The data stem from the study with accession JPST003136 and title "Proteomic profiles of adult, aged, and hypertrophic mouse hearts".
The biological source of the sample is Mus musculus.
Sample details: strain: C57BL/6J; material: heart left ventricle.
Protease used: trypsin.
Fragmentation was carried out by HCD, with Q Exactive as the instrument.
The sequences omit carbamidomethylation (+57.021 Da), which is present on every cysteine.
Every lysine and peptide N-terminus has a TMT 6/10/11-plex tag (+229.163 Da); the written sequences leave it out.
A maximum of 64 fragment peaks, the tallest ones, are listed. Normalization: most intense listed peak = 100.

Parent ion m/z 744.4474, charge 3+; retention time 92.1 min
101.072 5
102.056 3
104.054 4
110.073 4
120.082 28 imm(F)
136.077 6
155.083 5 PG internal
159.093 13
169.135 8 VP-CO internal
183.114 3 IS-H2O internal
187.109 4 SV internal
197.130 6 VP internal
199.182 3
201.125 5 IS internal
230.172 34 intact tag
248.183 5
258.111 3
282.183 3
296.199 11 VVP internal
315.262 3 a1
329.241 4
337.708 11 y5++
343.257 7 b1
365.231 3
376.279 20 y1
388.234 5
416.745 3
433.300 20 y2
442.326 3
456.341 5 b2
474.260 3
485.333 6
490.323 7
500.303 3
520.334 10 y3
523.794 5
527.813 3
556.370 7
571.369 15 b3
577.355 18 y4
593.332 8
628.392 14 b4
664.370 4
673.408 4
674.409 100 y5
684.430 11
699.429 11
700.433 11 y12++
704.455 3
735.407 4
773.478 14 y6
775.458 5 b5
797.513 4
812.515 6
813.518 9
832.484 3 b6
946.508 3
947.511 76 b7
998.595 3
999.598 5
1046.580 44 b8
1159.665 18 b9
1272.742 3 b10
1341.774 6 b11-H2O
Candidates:
  ILDGFGDVLISVVPGSGK (0.90)
Mass error: +10.1 ppm
Share of listed intensity explained: 74%
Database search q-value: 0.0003
Protein match: Guanylate-binding protein 7 (Gbp7, Q91Z40)
Taxon: Mus musculus
Order not fixed by the main ion series: S11-V12
Probable second peptide in the scan: VIQEIWPVLSETLNK, 3+, precursor 743.11. Ions: b2 = 442.326, y2 = 490.323, b4 = 699.429, y4 = 704.455, b5 = 812.515, b6 = 998.595